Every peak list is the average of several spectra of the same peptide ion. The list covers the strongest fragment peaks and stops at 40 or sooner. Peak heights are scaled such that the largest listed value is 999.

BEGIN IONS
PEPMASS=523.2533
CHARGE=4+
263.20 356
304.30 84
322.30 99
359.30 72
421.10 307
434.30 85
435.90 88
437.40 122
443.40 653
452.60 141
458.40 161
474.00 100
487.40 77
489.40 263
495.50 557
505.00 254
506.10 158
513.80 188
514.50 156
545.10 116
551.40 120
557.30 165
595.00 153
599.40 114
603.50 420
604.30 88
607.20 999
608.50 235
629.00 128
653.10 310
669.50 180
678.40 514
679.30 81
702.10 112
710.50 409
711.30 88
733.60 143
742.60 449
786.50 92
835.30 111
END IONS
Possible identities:
1. EHSGLFDVSHM[Oxidation]VQWFVR 99%
Chemical formula: C95H136N26O26S
Calculated mass: 2088.9840 Da
Matched intensity: 62%
Cleavages seen: 7 of 16
From protein: Probable aminomethyltransferase, mitochondrial (gcv1, O14110)
Protein positions: 64-80
Protein's organism: Schizosaccharomyces pombe
Identified fragments:
304.30,y4²⁺
359.30,y5-H2O²⁺
421.10,y3
434.30,b8-H2O²⁺
435.90,y10³⁺
443.40,b8²⁺
474.00,y11³⁺
495.50,b13³⁺
603.50,y9²⁺
607.20,y4
629.00,b11²⁺
653.10,y10²⁺
669.50,b12-H2O²⁺
678.40,b12²⁺
710.50,y11²⁺
742.60,b13²⁺
786.50,b7
835.30,b14²⁺

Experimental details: Derived from Schizosaccharomyces pombe. The spectra were recorded with CID fragmentation. Fragments were measured at unit resolution, so match them within 0.5 m/z.